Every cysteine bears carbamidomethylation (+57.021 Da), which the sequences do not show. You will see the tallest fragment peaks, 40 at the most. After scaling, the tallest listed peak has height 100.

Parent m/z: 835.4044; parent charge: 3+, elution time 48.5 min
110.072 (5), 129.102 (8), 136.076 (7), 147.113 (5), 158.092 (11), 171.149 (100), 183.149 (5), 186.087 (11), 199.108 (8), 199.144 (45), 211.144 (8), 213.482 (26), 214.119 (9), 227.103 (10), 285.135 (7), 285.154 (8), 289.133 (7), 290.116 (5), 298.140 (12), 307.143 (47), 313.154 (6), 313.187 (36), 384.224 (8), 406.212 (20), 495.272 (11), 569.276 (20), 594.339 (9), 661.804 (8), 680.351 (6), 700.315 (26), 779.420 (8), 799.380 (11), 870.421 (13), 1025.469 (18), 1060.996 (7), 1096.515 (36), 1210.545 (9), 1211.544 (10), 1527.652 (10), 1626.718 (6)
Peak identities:
  110.072 imm(H)
  129.102 y1-H2O
  136.076 imm(Y)
  147.113 y1
  158.092 int(NA-CO)
  171.149 a2
  183.149 int(PI-CO)
  186.087 int(NA)
  199.108 int(PE-CO)
  199.144 b2
  211.144 int(PI)
  214.119 int(VN)
  227.103 int(PE)
  285.135 int(FH)
  285.154 int(VNA)
  289.133 y2-H2O
  290.116 y2-NH3
  298.140 int(PEA)
  307.143 y2
  313.187 b3
  384.224 b4
  406.212 y3
  495.272 int(PIFH)
  569.276 y4
  594.339 int(PIFHV)
  700.315 y5
  799.380 y6
  870.421 y7
  1060.996 y18^2+
  1096.515 y9
  1211.544 y10
  1527.652 y13
  1626.718 y14
Proposed sequence: VVNAPIFHVNSDDPEAVMYVCK [very strong, 99%]
Mods: only the fixed ones
Monoisotopic mass: 2503.1876 Da
Error: +1.5 ppm
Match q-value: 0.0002
Neutral mass: 2503.191 Da

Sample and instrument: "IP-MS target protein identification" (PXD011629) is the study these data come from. Experimental condition: material: SDS-PAGE gel band of immunoprecipitate; treatment: immunoprecipitation with monoclonal antibody; extract: antibody pull-down, in-gel digest. Proteolysis was carried out with trypsin. Ions fragmented via HCD.